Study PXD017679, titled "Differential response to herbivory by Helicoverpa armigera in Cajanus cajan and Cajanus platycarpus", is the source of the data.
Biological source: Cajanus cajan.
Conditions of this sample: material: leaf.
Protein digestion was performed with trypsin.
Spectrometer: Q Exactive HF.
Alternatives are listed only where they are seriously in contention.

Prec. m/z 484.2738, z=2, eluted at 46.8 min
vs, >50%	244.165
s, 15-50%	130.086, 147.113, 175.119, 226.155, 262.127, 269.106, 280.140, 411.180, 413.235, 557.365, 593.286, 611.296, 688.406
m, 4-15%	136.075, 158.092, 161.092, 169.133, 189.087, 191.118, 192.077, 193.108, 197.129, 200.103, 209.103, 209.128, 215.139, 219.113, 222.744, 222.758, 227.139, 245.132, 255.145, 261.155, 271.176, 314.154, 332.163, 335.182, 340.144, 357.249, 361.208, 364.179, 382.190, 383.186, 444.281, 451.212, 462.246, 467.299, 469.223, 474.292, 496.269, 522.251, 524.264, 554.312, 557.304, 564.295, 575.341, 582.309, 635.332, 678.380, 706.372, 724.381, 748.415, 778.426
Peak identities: 244.165 = y2; 280.140 = b3; 147.113 = y1; 593.286 = b6-H2O; 226.155 = y2-H2O; 130.086 = y1-NH3; 611.296 = b6; 688.406 = y6; 411.180 = b4; 269.106 = int HM; 413.235 = y7 2+; 262.127 = b3-H2O; 557.365 = y5; 524.264 = b5; 469.223 = int HMLS; 209.103 = int AH; 706.372 = b7-H2O; 314.154 = int MLS-H2O; 724.381 = b7; 383.186 = a4; 357.249 = y3; 245.132 = int ML; 332.163 = int MLS; 340.144 = int AHM; 444.281 = y4; 382.190 = int HML; 496.269 = a5; 227.139 = y2-NH3
Best hit: AAHMLSLPK
Match probability: 0.99
PTMs: none | Elemental formula: C43H74N12O11S | Calculated monoisotopic mass: 966.5321 Da | Intensity explained: 66% | Cleavages seen: 7 of 8 | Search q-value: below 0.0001 | Stretches of unproven order: none